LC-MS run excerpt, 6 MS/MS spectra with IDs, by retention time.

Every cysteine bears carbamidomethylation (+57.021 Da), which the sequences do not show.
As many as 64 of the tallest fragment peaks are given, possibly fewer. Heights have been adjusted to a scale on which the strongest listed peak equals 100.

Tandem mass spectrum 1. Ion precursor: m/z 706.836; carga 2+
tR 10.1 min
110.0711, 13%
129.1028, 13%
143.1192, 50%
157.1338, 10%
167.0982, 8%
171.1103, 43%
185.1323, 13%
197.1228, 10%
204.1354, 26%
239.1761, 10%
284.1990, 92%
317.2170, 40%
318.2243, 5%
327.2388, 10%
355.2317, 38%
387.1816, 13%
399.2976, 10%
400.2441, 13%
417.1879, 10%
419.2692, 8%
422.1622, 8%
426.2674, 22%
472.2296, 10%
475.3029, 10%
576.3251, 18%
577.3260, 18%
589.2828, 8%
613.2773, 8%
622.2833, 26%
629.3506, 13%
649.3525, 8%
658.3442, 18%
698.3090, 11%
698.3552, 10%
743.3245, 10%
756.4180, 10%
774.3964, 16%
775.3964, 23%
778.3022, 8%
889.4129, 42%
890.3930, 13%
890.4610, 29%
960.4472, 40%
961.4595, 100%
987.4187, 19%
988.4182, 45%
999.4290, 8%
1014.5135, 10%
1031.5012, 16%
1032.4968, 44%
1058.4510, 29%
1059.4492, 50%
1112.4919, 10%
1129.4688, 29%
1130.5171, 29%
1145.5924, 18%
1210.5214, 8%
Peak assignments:
  129.1028 y1-H2O+
  143.1192 a2+
  171.1103 b2+
  204.1354 y2+
  284.1990 b3+
  317.2170 y3+
  327.2388 a4+
  355.2317 b4+
  426.2674 b5+
  576.3251 y6+
  613.2773 y12-NH3++
  698.3090 precursor-NH3++
  743.3245 y7+
  774.3964 y8-H3PO4+
  889.4129 y9-H3PO4+
  960.4472 y10-H3PO4+
  987.4187 y9+
  1031.5012 y11-H3PO4+
  1058.4510 y10+
  1129.4688 y11+
Assignment: GILAADES(+79.97)TGTIGK (prob. 85%) or GILAADEST(+79.97)GTIGK (prob. 5%)
Same sequence; the site is what is uncertain.
Mods: phosphorylation on S8

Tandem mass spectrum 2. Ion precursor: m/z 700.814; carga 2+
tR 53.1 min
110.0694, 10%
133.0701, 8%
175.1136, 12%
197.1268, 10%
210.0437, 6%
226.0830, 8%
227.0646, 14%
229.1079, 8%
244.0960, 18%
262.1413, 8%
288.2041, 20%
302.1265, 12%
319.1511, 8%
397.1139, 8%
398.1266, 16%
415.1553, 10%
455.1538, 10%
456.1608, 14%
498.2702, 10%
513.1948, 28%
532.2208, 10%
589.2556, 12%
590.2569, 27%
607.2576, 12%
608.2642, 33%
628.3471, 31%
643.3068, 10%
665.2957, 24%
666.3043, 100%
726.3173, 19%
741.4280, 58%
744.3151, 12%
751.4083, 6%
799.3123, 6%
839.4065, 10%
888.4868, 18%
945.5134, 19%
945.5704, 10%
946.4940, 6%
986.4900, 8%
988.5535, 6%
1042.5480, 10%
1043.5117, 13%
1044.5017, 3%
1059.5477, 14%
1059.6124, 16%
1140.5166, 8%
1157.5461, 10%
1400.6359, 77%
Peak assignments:
  226.0830 b2-H2O+
  227.0646 b2-NH3+
  244.0960 b2+
  288.2041 y2+
  398.1266 b4-NH3+
  415.1553 b4+
  628.3471 y6-H3PO4+
  643.3068 y11++
  726.3173 y6+
  741.4280 y7-H3PO4+
  839.4065 y7+
  888.4868 y8-H3PO4+
  945.5134 y9-H3PO4+
  986.4900 y8+
  1043.5117 y9+
  1059.5477 y10-H3PO4+
  1140.5166 y10-NH3+
  1157.5461 y10+
  1400.6359 precursor+
Assignment: DQNGFIS(+79.97)AAELR (prob. 99%)
Mods: phosphorylation on S7

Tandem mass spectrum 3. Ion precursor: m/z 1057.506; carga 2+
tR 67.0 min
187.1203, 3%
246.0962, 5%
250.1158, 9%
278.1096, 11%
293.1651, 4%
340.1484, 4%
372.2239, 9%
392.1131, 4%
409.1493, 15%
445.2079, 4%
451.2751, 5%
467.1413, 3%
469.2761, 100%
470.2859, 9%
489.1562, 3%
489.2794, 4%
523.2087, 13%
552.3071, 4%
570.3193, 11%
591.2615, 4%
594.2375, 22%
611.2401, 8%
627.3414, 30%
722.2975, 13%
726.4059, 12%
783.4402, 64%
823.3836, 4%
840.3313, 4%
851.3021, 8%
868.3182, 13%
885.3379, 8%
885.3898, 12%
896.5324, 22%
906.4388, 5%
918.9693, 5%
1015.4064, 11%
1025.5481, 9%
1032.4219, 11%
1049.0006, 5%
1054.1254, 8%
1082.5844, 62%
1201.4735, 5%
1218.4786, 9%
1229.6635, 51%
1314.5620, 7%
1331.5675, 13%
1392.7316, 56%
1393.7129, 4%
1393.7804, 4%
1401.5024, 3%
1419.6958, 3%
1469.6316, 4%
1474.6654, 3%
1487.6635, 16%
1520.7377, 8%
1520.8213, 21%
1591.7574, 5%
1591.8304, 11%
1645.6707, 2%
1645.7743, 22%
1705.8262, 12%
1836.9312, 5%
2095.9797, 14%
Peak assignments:
  250.1158 a2+
  278.1096 b2+
  372.2239 y3+
  409.1493 b3+
  469.2761 y4+
  552.3071 y5-H2O+
  570.3193 y5+
  594.2375 b5+
  627.3414 y6+
  722.2975 b6+
  726.4059 y7+
  783.4402 y8+
  868.3182 b7-NH3+
  896.5324 y9+
  918.9693 y17++
  1015.4064 b8-NH3+
  1025.5481 y10+
  1032.4219 b8+
  1049.0006 precursor-NH3++
  1082.5844 y11+
  1201.4735 b10-NH3+
  1218.4786 b10+
  1229.6635 y12+
  1314.5620 b11-NH3+
  1331.5675 b11+
  1392.7316 y13+
  1469.6316 b13-H2O+
  1487.6635 b13+
  1591.8304 y15+
  1705.8262 y16+
  1836.9312 y17+
Assignment: NYMNAQYFGEIGVGTPPQK (prob. 99%)
Mods: none

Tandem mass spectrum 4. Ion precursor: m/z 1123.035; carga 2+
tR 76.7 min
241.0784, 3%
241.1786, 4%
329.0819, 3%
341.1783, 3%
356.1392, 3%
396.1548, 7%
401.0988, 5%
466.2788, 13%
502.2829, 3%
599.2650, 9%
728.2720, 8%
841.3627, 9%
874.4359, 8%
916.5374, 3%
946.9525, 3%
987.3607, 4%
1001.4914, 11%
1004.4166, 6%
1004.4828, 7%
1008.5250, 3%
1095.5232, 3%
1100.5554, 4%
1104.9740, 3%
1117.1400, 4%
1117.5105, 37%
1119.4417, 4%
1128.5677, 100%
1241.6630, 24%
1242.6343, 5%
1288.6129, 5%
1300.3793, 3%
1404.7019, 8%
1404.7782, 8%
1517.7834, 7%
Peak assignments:
  502.2829 y5+
  728.2720 b6+
  841.3627 b7+
  1001.4914 y18++
  1004.4166 b8+
  1117.5105 b9+
  1128.5677 y11+
  1241.6630 y12+
  1404.7019 y13+
  1517.7834 y14+
Assignment: NEPEEELYIPDTVDVVGGNR (prob. 90%)
Mods: none

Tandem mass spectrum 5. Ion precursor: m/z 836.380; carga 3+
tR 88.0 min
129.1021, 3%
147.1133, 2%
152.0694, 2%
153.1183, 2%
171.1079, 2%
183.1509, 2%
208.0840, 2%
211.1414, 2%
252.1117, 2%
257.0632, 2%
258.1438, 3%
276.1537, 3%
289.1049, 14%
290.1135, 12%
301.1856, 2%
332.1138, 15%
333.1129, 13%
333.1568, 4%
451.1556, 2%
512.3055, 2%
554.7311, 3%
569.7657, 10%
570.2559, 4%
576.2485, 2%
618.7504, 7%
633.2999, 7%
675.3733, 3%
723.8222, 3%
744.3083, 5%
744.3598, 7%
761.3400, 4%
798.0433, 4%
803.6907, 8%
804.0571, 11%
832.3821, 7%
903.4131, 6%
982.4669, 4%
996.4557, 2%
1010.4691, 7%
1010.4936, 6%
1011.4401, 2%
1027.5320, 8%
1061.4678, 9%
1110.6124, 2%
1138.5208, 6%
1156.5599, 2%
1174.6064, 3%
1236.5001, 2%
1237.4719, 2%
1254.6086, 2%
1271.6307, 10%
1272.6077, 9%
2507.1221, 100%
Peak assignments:
  129.1021 y1-H2O+
  147.1133 y1+
  258.1438 y2-H2O+
  276.1537 y2+
  554.7311 b9++
  569.7657 b10-H3PO4++
  618.7504 b10++
  723.8222 b12++
  744.3083 y8-NH3+
  761.3400 y8+
  832.3821 y9+
  903.4131 y10+
  1010.4691 b9-H3PO4+
  1061.4678 y12+
  1138.5208 b10-H3PO4+
  1156.5599 y13-H2O+
  1236.5001 b10+
  1254.6086 y14-NH3+
  1271.6307 y14+
  2507.1221 precursor+
Assignment: LGANRYS(+79.97)EHQPIGTAAQGGGADEK (prob. 90%)
Mods: phosphorylation on S7

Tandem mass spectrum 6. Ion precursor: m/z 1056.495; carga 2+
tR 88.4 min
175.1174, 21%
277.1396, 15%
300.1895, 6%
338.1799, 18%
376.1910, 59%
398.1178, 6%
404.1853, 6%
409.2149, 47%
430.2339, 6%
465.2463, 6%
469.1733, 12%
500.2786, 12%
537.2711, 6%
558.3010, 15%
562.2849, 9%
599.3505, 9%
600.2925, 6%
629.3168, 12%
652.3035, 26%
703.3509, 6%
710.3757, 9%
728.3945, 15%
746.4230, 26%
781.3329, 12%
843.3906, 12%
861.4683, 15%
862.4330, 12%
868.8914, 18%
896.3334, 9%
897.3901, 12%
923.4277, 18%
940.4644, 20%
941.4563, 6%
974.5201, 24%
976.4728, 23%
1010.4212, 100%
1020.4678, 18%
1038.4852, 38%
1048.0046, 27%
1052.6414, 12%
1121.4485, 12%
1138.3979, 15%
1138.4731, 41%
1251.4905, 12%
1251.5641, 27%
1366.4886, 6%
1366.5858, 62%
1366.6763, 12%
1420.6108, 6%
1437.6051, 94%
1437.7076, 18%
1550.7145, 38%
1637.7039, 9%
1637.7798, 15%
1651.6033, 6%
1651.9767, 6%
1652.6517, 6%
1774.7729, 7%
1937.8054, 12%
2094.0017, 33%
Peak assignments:
  175.1174 y1+
  300.1895 internal-VSL
  338.1799 y2+
  376.1910 b3+
  409.2149 y3+
  537.2711 y4+
  562.2849 b5+
  652.3035 y5+
  728.3945 b7-H2O+
  746.4230 b7+
  781.3329 y6+
  868.8914 y15++
  974.5201 b9+
  1010.4212 y8+
  1048.0046 precursor-NH3++
  1121.4485 y9-NH3+
  1138.4731 y9+
  1251.5641 y10+
  1366.5858 y11+
  1420.6108 y12-NH3+
  1437.6051 y12+
  1550.7145 y13+
Assignment: VFEVSLADLQNDEDQAYR (prob. 99%)
Mods: none

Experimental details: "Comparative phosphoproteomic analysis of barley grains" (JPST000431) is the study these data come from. The study asks how abscisic acid signalling through protein phosphorylation changes during after-ripening, when barley seed dormancy is lost. Phosphoproteomes of embryos from barley grains were compared. Conditions of this sample: organism: Hordeum vulgare; material: seed embryo; extract: phosphopeptide enrichment (HAMMOC). The enzyme used for digestion was trypsin. MS instrument: TripleTOF 5600.